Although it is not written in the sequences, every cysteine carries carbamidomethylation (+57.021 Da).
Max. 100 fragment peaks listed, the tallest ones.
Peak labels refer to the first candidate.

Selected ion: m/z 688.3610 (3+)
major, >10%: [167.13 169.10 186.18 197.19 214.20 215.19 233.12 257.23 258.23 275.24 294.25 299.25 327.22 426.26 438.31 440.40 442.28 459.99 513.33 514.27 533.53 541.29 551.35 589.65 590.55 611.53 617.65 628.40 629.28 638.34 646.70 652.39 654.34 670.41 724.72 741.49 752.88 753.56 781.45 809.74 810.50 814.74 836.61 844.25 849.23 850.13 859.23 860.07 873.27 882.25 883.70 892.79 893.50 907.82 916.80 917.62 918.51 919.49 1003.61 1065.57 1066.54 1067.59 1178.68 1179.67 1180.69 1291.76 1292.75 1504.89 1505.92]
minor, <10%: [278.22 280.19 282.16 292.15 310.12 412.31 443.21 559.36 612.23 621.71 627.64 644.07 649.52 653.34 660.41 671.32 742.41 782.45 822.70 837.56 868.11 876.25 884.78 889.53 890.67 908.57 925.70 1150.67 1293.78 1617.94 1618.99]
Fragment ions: 167.13 [y3 2+] | 559.36 [y5] | 280.19 [y5 2+] | 652.39 [y12 2+] | 859.23 [b9] | 1504.89 [b15] | 752.88 [b15 2+] | 1617.94 [b16] | 809.74 [b16 2+] | 541.29 [y5-H2O] | 628.40 [y6-H2O] | 233.12 [a2] | 860.07 [b9 isotope] | 1505.92 [b15 isotope] | 1618.99 [b16 isotope]
Peptide: (+42.01)-M(+15.99)ATRGGAGVAMAVWSLLSAR
Posterior probability: 25%
Lower-ranked matches: (+42.01)-MATRGGAGVAM(+15.99)AVWSLLSAR (5%); another sequence or form (70%)
Same sequence; the site is what is uncertain.
Observed mass: 2062.061 Da

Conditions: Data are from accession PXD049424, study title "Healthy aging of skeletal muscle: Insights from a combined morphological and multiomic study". Biological source: Homo sapiens. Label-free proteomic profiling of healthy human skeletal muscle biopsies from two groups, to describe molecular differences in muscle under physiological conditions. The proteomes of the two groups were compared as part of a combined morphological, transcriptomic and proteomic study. Conditions of this sample: material: skeletal muscle biopsy; clinical group: healthy (no neuromuscular disorder); extract: whole tissue protein lysate, tryptic digest. The protease here was trypsin. Spectra were acquired by HCD fragmentation; the instrument was Orbitrap Fusion Lumos. Expect fragment mass errors of up to 0.5 m/z.